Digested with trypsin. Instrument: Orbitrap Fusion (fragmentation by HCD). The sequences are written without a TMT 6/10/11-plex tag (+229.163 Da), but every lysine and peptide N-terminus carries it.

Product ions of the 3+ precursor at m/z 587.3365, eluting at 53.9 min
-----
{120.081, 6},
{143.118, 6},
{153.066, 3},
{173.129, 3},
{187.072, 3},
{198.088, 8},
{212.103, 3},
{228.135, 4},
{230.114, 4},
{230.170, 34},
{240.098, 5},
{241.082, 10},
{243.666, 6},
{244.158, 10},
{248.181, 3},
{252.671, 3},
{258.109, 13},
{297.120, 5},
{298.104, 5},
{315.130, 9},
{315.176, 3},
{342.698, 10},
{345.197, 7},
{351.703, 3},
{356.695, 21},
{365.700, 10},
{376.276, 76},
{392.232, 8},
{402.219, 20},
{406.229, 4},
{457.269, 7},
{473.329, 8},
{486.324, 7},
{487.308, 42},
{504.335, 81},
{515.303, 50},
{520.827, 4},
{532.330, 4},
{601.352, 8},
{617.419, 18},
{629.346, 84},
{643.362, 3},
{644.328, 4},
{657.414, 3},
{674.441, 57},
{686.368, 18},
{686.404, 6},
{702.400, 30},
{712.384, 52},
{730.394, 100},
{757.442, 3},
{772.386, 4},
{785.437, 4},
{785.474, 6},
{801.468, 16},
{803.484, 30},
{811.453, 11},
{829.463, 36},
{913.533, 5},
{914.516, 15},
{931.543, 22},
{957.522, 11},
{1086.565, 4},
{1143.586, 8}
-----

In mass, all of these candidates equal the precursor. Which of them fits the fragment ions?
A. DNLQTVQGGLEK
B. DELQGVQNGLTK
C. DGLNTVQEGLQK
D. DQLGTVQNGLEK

C, sequence DGLNTVQEGLQK.

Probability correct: 99%
Fragment annotation: b5 (730.39), b4 (629.35), y2 (504.34), y1 (376.28), y4 (674.44), b5-H2O (712.38), b3 (515.30), a3 (487.31), b6 (829.46), intact tag (230.17), a5 (702.40), y5 (803.48), y6 (931.54), b2 (402.22), y3 (617.42), a6 (801.47), y6-NH3 (914.52), int(QE) (258.11), b6-H2O (811.45), b7 (957.52), y2-NH3++ (244.16), int(QEG) (315.13), b9 (1143.59), a4 (601.35), y6-H2O++ (457.27), b1 (345.20), y2-H2O (486.32), y5-H2O (785.47), int(QE-H2O) (240.10), y6-H2O (913.53), int(QEG-H2O) (297.12), int(QE-CO) (230.11), b8 (1086.57), int(LN) (228.14), y4-NH3 (657.41), int(EG) (187.07), y2++ (252.67)